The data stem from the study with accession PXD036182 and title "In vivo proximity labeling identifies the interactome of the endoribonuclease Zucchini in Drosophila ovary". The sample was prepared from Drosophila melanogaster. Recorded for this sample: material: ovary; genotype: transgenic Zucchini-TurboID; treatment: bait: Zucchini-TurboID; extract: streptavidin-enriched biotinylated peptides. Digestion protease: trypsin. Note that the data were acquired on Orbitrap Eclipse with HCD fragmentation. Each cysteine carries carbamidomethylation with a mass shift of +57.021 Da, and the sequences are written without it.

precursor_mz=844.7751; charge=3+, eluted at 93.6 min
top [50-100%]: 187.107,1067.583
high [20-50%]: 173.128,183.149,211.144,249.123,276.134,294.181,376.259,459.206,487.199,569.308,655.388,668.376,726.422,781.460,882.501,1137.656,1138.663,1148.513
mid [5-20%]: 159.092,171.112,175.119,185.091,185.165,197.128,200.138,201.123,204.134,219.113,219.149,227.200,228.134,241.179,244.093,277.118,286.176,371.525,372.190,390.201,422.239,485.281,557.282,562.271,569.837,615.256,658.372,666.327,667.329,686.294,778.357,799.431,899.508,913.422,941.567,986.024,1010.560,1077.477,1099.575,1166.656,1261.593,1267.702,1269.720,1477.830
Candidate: EFLMQFAGMPLTVGQTLVFQFK [0.99]
Matched intensity: 30%; Protein match: Vesicle-fusing ATPase 2 (Nsf2, P54351); Observed mass: 2531.303 Da; Residues whose order the peaks leave open: E1-F2, M4-M9, P10-L11, F21-K22
Annotated peaks: y2 +FK at 294.181; y3 +Q at 422.239; y4 +F at 569.308; y5 +V at 668.376; y6 +L at 781.460; y7 +T at 882.501; y8 +Q at 1010.560; y9 +G at 1067.583; y10 +V at 1166.656; y11 +T at 1267.702; y13 +PL at 1477.830; b2 +EF at 277.118; b3 +L at 390.201; b3-H2O at 372.190; b6-H2O at 778.357; a2 at 249.123; internal-FAG at 276.134